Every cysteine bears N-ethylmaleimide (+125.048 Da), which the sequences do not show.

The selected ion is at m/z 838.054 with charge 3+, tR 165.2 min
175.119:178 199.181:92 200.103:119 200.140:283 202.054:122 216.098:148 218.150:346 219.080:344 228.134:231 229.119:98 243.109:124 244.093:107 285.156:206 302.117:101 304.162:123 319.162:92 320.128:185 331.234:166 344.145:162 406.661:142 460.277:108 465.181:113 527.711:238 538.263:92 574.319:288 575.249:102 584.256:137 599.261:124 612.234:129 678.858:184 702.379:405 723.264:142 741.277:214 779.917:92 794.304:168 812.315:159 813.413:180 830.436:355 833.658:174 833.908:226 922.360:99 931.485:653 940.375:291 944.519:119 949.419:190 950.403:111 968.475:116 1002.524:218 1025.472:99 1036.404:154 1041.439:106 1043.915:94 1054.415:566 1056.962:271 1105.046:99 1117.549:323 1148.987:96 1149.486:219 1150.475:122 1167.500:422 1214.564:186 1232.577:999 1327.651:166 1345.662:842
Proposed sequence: AM[Oxidation]TYEEAQNIIDDATQQNEIAK (99%)
Molecular formula: C104H166N28O42S; Theoretical neutral mass: 2511.1435 Da; Bond coverage: 18 of 21; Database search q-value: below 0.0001; Residues the ladder does not order: A1-M2, Y4-E5, A21-K22
Interpreted peaks:
175.119 178 n/a
199.181 92 n/a
200.103 119 internal AQ
200.140 283 y2-H2O
202.054 122 n/a
216.098 148 internal NE-CO
218.150 346 y2
219.080 344 b2
228.134 231 internal NI
229.119 98 internal ID
243.109 124 internal QN
244.093 107 internal NE
285.156 206 n/a
302.117 101 b3-H2O
304.162 123 n/a
319.162 92 n/a
320.128 185 b3
331.234 166 y3
344.145 162 internal IDD
406.661 142 n/a
460.277 108 y4
465.181 113 b4-H2O
527.711 238 n/a
538.263 92 n/a
574.319 288 y5
575.249 102 n/a
584.256 137 n/a
599.261 124 n/a
612.234 129 b5
678.858 184 n/a
702.379 405 y6
723.264 142 b6-H2O
741.277 214 b6
779.917 92 n/a
794.304 168 b7-H2O
812.315 159 b7
813.413 180 y7-NH3
830.436 355 y7
833.658 174 n/a
833.908 226 n/a
922.360 99 b8-H2O
931.485 653 y8
940.375 291 b8
944.519 119 n/a
949.419 190 n/a
950.403 111 n/a
968.475 116 n/a
1002.524 218 y9
1025.472 99 n/a
1036.404 154 b9-H2O
1041.439 106 n/a
1043.915 94 n/a
1054.415 566 b9
1056.962 271 n/a
1105.046 99 n/a
1117.549 323 y10
1148.987 96 n/a
1149.486 219 b10-H2O
1150.475 122 b10-NH3
1167.500 422 b10
1214.564 186 y11-H2O
1232.577 999 y11
1327.651 166 y12-H2O
1345.662 842 y12

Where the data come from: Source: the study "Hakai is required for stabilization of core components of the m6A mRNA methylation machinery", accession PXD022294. Material from Drosophila melanogaster was analysed. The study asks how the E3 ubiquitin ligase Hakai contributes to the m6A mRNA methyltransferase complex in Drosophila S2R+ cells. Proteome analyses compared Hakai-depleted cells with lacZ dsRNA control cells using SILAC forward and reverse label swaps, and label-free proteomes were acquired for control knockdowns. Recorded for this sample: strain: S2R+; material: cells; genotype: control knockdown (lacZ dsRNA). Cleaved with trypsin. Spectra were recorded on Q Exactive Plus using HCD fragmentation.